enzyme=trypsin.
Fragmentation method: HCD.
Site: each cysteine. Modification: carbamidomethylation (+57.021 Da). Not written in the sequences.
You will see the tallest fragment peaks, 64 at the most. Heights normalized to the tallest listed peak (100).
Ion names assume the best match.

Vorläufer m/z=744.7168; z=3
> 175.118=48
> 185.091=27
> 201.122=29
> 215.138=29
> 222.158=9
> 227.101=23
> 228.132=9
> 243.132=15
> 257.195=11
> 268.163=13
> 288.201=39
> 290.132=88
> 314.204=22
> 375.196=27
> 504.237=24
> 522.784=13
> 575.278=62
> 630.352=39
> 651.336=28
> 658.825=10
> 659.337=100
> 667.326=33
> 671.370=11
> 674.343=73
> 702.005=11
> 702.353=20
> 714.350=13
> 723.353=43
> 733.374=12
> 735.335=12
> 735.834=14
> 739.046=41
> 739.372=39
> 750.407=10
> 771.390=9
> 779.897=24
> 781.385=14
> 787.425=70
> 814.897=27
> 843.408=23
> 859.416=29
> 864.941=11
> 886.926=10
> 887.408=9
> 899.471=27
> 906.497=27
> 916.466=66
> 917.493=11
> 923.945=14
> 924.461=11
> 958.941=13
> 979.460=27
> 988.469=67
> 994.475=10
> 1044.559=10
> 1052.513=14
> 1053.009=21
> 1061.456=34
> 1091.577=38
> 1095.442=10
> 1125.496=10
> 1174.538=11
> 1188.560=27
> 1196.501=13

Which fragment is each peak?
y1 = 175.118; internal-EI-28 = 215.138; internal-EI = 243.132; b2 = 257.195; y3 = 375.196; y4 = 504.237; y9(2+) = 522.784; y5 = 575.278; b12(2+) = 658.825; y12(2+) = 667.326; b6 = 671.370; y6 = 674.343; b13-18(2+) = 714.350; b13(2+) = 723.353; b14-17(2+) = 771.390; b14(2+) = 779.897; y14(2+) = 781.385; y7 = 787.425; y16(2+) = 859.416; b16(2+) = 864.941; b8 = 899.471; y8 = 916.466; y17(2+) = 923.945; y18-18(2+) = 979.460; y18(2+) = 988.469; y9 = 1044.559; y19(2+) = 1052.513; y19(2+) isotope = 1053.009; b11 = 1188.560

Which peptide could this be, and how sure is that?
{"KKEEGVIDSSDKEIVAEAER": "99%"}

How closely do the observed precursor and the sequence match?
The mass error is +0.2 ppm, as the calculated m/z is 744.7166.

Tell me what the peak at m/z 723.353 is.
You are looking at b13(2+) at m/z 723.353, which corresponds to the first 13 residues (KKEEGVIDSSDKE), charge 2+.